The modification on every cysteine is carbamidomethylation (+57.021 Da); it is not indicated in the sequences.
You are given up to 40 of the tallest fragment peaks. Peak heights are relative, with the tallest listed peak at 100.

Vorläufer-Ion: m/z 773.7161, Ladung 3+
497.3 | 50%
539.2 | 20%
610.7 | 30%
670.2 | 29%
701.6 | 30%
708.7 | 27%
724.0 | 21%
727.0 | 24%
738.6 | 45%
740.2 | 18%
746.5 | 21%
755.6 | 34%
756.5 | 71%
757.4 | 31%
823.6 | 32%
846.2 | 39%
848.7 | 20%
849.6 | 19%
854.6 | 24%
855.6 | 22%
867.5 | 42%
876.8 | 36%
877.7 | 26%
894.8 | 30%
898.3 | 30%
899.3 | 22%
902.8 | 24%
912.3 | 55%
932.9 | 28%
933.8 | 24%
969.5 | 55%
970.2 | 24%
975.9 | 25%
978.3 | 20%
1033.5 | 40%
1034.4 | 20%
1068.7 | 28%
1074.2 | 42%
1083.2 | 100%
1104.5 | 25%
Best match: MR(+10)ESSFTLDDFLEQLDQVK(+8), probability 0.99
Modified residues: a heavy SILAC label on R2 and a heavy SILAC label on K19 | Calculated mass: 2318.1219 Da | Bond coverage: 8 of 18 | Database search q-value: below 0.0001 | Organism: Staphylococcus aureus | Precursor neutral mass: 2318.126 Da | Stretches of unproven order: M1-D9, D10-L12
Fragment ions:
m/z 497.3: y4
m/z 610.7: y5
m/z 738.6: y6
m/z 867.5: y7
m/z 539.2: b9++
m/z 912.3: b15++
m/z 969.5: b16++
m/z 1033.5: b17++
m/z 1083.2: b18++
m/z 727.0: b12++ or y12-H2O++

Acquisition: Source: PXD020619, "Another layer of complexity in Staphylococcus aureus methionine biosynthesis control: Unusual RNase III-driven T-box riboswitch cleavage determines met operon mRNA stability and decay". Organism: Staphylococcus aureus subsp. aureus str. Newman. The peptides come from proteins digested with trypsin. Fragmentation method: CID. Fragments were measured at unit resolution, so match them within 0.5 m/z.